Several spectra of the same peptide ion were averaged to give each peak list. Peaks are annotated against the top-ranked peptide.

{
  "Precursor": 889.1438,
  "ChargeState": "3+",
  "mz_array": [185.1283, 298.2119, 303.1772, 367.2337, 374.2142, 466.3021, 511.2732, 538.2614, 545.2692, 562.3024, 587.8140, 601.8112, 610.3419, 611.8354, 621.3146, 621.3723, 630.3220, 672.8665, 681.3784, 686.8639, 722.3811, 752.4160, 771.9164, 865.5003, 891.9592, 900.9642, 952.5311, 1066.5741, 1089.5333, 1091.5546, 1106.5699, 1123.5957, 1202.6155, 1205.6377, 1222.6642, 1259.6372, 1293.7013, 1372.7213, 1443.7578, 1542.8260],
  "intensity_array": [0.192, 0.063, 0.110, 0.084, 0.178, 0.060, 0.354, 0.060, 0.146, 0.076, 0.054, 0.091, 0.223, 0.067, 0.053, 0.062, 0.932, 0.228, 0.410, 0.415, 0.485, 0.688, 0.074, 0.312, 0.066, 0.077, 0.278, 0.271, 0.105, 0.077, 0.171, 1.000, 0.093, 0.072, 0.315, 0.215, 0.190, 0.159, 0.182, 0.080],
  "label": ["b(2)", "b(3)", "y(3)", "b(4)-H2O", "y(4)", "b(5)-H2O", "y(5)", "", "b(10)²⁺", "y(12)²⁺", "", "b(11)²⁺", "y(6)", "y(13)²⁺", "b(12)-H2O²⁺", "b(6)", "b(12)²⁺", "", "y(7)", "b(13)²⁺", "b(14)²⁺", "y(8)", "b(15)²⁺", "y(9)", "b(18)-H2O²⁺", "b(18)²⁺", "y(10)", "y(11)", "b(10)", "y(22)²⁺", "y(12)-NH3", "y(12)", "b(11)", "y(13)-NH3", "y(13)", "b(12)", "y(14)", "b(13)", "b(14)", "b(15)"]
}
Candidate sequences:
1. AIISVHTHDDLGLAVGNSLAAVHAGAR 99%
PTMs: none | Monoisotopic mass: 2664.4096 Da | Explained intensity: 96% | Backbone bonds with an ion: 19 of 26 | Residues whose order the peaks leave open: A1-I2, S4-V5, T7-D10, G25-R27

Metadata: The material is from Escherichia coli. Fragmentation: HCD.